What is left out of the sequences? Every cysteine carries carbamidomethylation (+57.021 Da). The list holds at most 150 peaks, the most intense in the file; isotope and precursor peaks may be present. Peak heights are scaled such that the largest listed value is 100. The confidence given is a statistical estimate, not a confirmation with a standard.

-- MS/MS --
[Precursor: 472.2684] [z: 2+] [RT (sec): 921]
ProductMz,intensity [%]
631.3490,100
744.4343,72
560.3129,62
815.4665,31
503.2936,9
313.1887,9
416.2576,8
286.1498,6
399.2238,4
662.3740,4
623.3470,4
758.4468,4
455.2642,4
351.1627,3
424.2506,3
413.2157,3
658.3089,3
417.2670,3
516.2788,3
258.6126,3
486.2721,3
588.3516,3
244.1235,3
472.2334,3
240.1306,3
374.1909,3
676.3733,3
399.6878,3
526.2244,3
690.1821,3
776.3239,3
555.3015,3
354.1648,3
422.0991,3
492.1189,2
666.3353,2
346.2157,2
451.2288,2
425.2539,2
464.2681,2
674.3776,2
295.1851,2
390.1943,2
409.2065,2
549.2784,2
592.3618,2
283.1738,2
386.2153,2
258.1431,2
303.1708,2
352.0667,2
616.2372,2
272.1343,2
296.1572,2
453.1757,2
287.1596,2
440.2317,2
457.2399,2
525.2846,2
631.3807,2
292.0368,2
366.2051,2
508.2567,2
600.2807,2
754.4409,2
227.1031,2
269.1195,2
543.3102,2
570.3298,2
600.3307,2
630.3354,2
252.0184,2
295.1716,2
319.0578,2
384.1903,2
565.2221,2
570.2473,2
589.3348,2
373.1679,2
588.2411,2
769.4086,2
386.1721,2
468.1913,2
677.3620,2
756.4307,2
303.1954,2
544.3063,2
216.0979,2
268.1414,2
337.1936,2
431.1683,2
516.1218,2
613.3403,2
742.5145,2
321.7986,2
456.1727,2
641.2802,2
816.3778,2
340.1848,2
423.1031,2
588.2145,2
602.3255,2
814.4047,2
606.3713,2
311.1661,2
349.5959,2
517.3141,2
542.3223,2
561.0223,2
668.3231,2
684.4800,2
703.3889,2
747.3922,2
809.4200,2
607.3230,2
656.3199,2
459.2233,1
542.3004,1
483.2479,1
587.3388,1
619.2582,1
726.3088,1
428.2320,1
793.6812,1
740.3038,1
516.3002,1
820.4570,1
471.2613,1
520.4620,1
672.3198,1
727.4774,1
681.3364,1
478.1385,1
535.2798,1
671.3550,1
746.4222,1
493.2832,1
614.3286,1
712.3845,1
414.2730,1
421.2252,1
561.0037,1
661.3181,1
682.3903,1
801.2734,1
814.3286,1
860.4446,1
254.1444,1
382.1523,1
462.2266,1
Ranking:
  QALAGSIQR, confident, 98%
Modified residues: none
Elemental formula: C39H70N14O13
Monoisotopic mass: 942.5247 Da
Backbone bonds with an ion: 8 of 8
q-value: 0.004
Source protein: Alpha-2-antiplasmin isoform X1 (LOC106581172, A0ABM3DLQ9)
Protein positions: 107-115
Measured neutral mass: 942.522 Da
Explained peaks: {"216.0979": "internal-AGS", "258.1431": "internal-GSI", "286.1498": "y2-NH3", "295.1716": "b3-H2O", "296.1572": "b3-NH3", "303.1708": "y2", "313.1887": "b3", "366.2051": "b4-H2O", "416.2576": "y3", "486.2721": "y4-NH3", "503.2936": "y4", "542.3004": "y5-H2O", "560.3129": "y5", "613.3403": "y6-H2O", "614.3286": "y6-NH3", "623.3470": "b7-H2O", "631.3490": "y6", "744.4343": "y7", "769.4086": "b8", "815.4665": "y8"}

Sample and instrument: Peptides were generated by digestion with trypsin. The spectra were recorded on timsTOF Pro.